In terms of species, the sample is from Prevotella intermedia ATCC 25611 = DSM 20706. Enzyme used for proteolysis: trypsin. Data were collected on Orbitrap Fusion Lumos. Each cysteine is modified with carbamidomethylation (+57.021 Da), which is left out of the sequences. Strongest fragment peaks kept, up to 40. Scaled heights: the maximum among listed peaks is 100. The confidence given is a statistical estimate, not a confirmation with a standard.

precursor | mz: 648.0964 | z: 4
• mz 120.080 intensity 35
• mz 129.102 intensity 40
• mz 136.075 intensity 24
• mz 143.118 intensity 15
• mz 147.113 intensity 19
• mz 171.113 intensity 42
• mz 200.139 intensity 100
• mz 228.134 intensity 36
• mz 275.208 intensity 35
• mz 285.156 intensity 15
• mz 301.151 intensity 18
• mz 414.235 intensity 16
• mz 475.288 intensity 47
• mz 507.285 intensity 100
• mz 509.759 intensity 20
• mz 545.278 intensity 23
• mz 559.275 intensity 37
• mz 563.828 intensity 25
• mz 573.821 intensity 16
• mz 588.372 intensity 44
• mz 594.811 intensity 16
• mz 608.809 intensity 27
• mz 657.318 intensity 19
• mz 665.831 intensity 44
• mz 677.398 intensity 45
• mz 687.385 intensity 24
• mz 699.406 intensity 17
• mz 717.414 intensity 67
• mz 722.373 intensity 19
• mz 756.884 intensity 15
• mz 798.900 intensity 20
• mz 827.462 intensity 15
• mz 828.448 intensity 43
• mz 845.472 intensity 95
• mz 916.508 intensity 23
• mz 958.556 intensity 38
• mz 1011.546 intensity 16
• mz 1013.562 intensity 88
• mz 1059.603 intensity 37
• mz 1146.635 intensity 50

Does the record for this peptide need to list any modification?
No, none to report.

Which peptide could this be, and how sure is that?
NINHKEYFAVNLSTLQELAEKK
Chance of being right: 99%

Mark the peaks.
200.14	a2
845.47	y7
717.41	y6
1146.64	y10
475.29	y4
588.37	y5
665.83	b11^2
828.45	y7-NH3
171.11	AV internal
129.10	y1-H2O
958.56	y8
1059.60	y9
559.28	b9^2
228.13	b2
275.21	y2
120.08	immonium F
608.81	b10^2
687.39	y12^2
136.08	immonium Y
722.37	b12^2
657.32	b11-NH3^2
147.11	y1
699.41	y6-H2O
573.82	y10^2
414.24	y7-H2O^2
756.88	b13-H2O^2
827.46	y7-H2O
143.12	AV-CO internal
285.16	AVN internal

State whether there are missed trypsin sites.
2, C-terminal to K5 and K21.